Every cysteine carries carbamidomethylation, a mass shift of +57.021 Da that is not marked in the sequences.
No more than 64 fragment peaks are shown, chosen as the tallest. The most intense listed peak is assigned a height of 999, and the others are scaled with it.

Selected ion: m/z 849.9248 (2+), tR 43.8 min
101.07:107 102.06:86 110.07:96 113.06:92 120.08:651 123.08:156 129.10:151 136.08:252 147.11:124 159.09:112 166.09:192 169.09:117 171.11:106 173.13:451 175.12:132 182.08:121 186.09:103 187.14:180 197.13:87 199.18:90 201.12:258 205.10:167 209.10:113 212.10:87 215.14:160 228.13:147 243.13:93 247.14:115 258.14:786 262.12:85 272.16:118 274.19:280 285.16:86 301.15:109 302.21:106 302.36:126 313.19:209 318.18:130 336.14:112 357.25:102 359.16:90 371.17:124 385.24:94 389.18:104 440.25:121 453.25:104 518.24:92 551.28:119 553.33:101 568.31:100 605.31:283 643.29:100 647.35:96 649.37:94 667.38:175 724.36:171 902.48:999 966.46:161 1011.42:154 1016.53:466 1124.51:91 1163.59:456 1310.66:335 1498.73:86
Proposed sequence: SLGMFFNPTVSEEIK, very likely; else SLGMFFNPTVSEELK, long shot
Modified residues: none
Chemical formula: C77H119N17O24S
Theoretical neutral mass: 1697.8335 Da
Precursor mass error: +0.9 ppm
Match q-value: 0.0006
Measured neutral mass: 1697.835 Da
Assigned peaks (first sequence):
ion	m/z
y8	902.48
b3	258.14
Imm-F	120.08
y9	1016.53
y10	1163.59
a2	173.13
y11	1310.66
y5	605.31
b2	201.12
int. EI-CO	215.14
y1-H2O	129.10
y1	147.11
b4-H2O	371.17
int. GMF	336.14
int. LG	171.11
b4	389.18
int. PTVSEE	643.29
int. EI	243.13
b5-H2O	518.24
int. NP	212.10
y13	1498.73
Imm-E	102.06
int. FN	262.12

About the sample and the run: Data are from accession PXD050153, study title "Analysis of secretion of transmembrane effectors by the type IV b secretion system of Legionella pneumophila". Source species: Legionella pneumophila. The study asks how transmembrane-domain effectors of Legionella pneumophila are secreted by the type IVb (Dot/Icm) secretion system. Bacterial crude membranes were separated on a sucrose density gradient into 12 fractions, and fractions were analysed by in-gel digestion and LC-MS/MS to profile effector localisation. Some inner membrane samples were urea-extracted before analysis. Digestion of the proteins employed trypsin. Peptides were fragmented with HCD and the spectra were recorded on Q Exactive.